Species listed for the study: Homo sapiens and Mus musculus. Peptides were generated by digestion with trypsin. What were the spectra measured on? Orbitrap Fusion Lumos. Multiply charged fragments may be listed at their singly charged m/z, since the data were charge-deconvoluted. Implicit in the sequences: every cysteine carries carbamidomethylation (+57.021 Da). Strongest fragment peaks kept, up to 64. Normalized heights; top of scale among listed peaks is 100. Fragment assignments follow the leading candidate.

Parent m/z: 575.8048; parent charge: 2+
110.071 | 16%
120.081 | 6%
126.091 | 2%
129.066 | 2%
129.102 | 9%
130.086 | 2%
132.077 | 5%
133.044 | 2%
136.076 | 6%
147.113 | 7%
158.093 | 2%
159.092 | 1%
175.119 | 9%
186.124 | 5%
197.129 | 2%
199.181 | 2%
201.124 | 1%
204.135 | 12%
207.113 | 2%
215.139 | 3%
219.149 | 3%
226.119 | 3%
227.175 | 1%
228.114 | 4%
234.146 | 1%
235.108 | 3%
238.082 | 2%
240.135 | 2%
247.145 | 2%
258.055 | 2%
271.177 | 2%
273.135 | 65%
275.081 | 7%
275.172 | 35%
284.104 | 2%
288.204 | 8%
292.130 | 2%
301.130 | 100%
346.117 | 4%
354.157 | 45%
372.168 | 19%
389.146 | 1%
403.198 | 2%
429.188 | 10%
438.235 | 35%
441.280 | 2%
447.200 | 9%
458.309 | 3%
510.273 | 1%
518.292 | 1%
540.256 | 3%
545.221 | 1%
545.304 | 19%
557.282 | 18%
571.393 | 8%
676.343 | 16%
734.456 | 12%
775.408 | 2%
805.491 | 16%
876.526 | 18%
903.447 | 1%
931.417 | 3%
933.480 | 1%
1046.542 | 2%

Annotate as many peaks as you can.
175.12: y1; 288.20: y2; 458.31: y3; 571.39: y4; 734.46: y5; 805.49: y6; 876.53: y7; 275.08: b2; 346.12: b3; 158.09: y1-NH3; 271.18: y2-NH3; 441.28: y3-NH3; 510.27: y8-NH3++; 258.06: b2-NH3; 126.09: immonium K(ac)-NH3; 133.04: immonium C(cam); 136.08: immonium Y

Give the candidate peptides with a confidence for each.
- NCAAYLK[+42.0106]LR (strong)

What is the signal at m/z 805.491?
The ion y6 accounts for m/z 805.491: the last 6 residues (AYLKLR), charge 1+.